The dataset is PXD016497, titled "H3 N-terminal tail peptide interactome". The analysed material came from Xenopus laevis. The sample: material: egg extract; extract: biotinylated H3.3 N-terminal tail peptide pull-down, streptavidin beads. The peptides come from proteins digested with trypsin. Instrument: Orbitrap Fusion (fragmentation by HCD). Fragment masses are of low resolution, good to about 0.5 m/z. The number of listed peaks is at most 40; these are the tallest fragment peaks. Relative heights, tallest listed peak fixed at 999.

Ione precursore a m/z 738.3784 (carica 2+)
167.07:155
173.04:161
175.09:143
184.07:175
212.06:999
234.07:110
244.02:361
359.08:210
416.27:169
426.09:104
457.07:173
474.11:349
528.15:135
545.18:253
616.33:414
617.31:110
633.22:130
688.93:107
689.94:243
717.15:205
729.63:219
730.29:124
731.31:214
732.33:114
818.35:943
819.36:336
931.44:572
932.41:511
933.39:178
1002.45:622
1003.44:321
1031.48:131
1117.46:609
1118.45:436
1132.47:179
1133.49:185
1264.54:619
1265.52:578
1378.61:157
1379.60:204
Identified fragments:
175.09,y1
416.27,y3
616.33,y5
731.31,y6
818.35,y7
931.44,y8
1002.45,y9
1117.46,y10
1264.54,y11
633.22,y11²⁺
1378.61,y12
689.94,y12²⁺
212.06,b2
359.08,b3
474.11,b4
457.07,b4-NH3
528.15,b5-NH3
184.07,a2
545.18,b5 or y4
729.63,precursor-H2O²⁺
730.29,precursor-NH3²⁺
617.31,y5+i
732.33,y6+i
819.36,y7+i
1003.44,y9+i
1118.45,y10+i
1265.52,y11+i
Putative IDs: {"PNFDALSDAEKLR": "99%"}
Calculated monoisotopic mass: 1474.7416 Da
Explained intensity: 78%
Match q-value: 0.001
Observed mass: 1474.742 Da
Termini: one end was not made by the enzyme